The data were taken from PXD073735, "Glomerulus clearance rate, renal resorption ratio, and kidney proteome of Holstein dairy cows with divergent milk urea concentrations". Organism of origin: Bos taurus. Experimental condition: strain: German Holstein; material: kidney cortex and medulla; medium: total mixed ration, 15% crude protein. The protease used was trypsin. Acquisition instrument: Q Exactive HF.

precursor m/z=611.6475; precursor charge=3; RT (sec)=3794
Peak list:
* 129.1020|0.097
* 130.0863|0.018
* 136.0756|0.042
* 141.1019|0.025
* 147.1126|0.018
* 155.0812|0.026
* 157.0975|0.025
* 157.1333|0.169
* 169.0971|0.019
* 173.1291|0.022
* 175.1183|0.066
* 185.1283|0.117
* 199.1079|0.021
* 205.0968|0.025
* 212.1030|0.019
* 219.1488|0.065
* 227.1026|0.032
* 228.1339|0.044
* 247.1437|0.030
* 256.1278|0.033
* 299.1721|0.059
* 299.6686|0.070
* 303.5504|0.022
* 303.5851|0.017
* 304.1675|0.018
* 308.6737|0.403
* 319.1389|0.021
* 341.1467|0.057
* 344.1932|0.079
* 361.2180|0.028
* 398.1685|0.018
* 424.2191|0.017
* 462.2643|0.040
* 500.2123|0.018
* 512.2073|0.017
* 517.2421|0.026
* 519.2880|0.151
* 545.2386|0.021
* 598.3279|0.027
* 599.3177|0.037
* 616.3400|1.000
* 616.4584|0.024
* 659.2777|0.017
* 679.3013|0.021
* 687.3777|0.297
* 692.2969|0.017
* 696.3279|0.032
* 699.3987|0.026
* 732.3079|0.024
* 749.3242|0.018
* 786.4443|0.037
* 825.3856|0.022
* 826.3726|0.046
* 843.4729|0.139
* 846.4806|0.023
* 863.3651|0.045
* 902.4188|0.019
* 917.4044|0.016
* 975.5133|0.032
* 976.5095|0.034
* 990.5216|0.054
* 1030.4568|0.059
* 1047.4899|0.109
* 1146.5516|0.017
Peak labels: y1 +R (175.1183), y3 +SV (361.2180), y4 +T (462.2643), y5 +G (519.2880), y6 +P (616.3400), y6(2+) (308.6737), y7 +A (687.3777), y7(2+) (344.1932), y8 +V (786.4443), y9 +G (843.4729), y10 +F (990.5216), b2 +AI (185.1283), b3 +N (299.1721), b7 (696.3279), b10 +FFG (1047.4899), b11 +V (1146.5516), y6-H2O (598.3279), y6-NH3 (599.3177), y6-H2O(2+) (299.6686), b7-NH3 (679.3013), b8-H2O (825.3856), b8-NH3 (826.3726), b10-NH3 (1030.4568), a2 (157.1333), int GV-CO (129.1020), int AP-CO (141.1019), int PG (155.0812), int GV (157.0975), int AP (169.0971), int PE-CO (199.1079), int GF (205.0968), int NP (212.1030), int PE (227.1026), int IN (228.1339), int PGT (256.1278), int FGV (304.1675), int NGF (319.1389), int NPE (341.1467), int PENG (398.1685), int PENGF (545.2386)
Leading candidate: AINPENGFFGVAPGTSVR (high)
Modifications: none; Molecular formula: C82H125N23O25; Theoretical neutral mass: 1831.9217 Da; Share of listed intensity explained: 86%; Backbone bonds with an ion: 12 of 17; Stretches of unproven order: A1-I2, P4-G7, S16-V17